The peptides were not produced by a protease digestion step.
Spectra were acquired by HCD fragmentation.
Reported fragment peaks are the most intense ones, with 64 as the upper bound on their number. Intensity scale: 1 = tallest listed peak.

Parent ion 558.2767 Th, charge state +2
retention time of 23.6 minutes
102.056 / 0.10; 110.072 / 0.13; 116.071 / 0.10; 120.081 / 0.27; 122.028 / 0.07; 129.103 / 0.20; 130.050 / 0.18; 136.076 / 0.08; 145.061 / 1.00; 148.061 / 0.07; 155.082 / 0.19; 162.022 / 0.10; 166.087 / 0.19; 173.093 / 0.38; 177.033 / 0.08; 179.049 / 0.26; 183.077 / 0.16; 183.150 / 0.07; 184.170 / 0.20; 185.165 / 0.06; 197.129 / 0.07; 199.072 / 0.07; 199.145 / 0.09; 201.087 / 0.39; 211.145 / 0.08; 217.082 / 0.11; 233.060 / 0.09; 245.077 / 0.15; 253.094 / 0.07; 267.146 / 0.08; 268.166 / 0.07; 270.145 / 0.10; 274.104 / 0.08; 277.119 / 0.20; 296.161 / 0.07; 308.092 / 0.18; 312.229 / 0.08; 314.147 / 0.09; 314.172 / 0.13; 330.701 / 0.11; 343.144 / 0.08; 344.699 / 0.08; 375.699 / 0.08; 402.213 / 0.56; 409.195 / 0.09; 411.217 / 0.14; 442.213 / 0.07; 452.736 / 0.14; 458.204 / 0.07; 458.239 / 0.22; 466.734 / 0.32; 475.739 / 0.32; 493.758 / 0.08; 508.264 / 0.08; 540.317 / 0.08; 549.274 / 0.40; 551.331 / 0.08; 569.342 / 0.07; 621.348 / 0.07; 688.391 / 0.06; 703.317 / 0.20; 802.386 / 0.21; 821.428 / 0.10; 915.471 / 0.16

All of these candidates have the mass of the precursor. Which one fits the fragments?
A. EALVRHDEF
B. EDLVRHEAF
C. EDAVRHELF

Chosen: A (EALVRHDEF).

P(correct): 99%
Annotation:
166.087: y1
703.317: y5
802.386: y6
915.471: y7
458.239: y7 2+
493.758: y8 2+
201.087: b2
314.172: b3
569.342: b5
821.428: b7
411.217: b7 2+
475.739: b8 2+
277.119: y2-H2O
183.077: b2-H2O
296.161: b3-H2O
551.331: b5-H2O
688.391: b6-H2O
344.699: b6-H2O 2+
402.213: b7-H2O 2+
466.734: b8-H2O 2+
102.056: a1
173.093: a2
549.274: p-H2O 2+
217.082: int. DE-CO
245.077: int. DE
253.094: int. HD
409.195: int. RHD
508.264: int. VRHD
110.072: H immonium
120.081: F immonium